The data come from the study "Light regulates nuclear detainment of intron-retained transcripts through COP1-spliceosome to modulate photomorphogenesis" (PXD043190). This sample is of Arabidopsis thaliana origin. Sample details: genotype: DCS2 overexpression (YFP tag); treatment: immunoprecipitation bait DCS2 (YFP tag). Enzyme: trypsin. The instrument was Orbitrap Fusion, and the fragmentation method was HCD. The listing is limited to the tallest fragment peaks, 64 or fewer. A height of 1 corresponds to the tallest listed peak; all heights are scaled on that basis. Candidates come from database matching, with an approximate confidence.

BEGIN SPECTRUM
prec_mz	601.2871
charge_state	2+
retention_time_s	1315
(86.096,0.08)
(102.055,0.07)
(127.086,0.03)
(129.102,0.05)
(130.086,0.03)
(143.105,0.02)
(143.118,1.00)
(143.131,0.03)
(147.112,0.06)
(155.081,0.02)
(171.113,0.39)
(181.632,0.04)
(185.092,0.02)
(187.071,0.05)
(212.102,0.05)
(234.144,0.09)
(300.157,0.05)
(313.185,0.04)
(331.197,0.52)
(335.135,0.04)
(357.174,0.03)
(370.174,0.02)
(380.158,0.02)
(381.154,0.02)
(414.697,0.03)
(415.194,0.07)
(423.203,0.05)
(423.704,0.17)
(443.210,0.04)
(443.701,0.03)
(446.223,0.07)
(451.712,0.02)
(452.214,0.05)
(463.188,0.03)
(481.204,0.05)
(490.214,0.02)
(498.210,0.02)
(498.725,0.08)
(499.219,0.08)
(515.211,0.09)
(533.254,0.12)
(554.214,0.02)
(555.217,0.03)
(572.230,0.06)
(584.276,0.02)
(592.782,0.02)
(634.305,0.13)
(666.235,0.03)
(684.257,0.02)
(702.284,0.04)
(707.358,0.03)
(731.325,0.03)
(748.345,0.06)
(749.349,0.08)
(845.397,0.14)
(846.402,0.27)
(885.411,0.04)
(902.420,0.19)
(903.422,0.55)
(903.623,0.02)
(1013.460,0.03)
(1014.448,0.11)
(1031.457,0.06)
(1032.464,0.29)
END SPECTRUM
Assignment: GIEGPNTSDPSK
Probability correct: 99%
Modified residues: none
Monoisotopic mass: 1200.5622 Da
Precursor mass error: -2.2 ppm
Explained intensity: 59%
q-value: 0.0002
Precursor neutral mass: 1200.560 Da
Peaks accounted for:
y(1) 147.112
y(2) 234.144
y(3) 331.197
y(4) 446.223
y(5) 533.254
y(6) 634.305
y(7) 748.345
y(8) 845.397
y(8)^2 423.203
y(9) 902.420
y(9)^2 451.712
y(10) 1031.457
b(2) 171.113
b(3) 300.157
b(4) 357.174
y(1)-18 129.102
y(1)-17 130.086
y(3)-18 313.185
y(7)-17 731.325
y(10)-18 1013.460
a(2) 143.118
internal-GP-28 127.086
internal-GP 155.081
internal-PS 185.092
internal-EG 187.071
internal-PN 212.102
internal-GPNT 370.174
internal-PNTSD 515.211
immonium L/I 86.096
immonium E 102.055